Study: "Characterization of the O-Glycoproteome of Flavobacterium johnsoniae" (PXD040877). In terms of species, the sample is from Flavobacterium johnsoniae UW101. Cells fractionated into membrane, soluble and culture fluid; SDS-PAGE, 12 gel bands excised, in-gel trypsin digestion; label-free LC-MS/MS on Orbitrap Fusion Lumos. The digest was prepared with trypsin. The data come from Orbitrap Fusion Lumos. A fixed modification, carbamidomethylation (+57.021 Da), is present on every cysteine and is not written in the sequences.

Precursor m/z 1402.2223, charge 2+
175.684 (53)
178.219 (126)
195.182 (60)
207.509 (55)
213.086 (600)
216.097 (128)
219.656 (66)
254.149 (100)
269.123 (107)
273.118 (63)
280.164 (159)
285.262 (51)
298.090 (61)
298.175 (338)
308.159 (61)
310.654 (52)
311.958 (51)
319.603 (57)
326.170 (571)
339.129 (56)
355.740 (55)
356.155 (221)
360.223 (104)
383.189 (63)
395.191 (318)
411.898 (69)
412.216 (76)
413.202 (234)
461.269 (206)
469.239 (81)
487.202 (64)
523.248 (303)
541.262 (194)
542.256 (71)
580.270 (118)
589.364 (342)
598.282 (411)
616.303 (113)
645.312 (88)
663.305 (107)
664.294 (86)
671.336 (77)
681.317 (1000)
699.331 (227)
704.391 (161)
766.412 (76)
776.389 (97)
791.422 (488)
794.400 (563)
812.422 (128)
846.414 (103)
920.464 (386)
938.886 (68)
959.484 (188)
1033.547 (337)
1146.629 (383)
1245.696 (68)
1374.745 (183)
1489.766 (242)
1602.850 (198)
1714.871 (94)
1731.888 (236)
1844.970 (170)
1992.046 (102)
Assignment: [Delta:H(2)C(2)]-EGISQGTLFIEIDEVLLESDKTNVK [0.90]
Mods: an acetaldehyde adduct on the N-terminus | Precursor mass error: -8.5 ppm | Share of listed intensity explained: 78% | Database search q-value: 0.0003 | Measured neutral mass: 2802.430 Da
Peak identities:
213.086 → b2
216.097 → int(SQ)
273.118 → int(SQG)
298.175 → a3
308.159 → b3-H2O
326.170 → b3
360.223 → y3
395.191 → b4-H2O
413.202 → b4
461.269 → y4
487.202 → int(EIDE)
523.248 → b5-H2O
541.262 → b5
580.270 → b6-H2O
589.364 → y5
598.282 → b6
671.336 → a7
681.317 → b7-H2O
699.331 → b7
704.391 → y6
791.422 → y7
794.400 → b8-H2O
920.464 → y8
959.484 → b9
1033.547 → y9
1146.629 → y10
1245.696 → y11
1374.745 → y12
1489.766 → y13
1602.850 → y14
1714.871 → y15-NH3
1731.888 → y15
1844.970 → y16
1992.046 → y17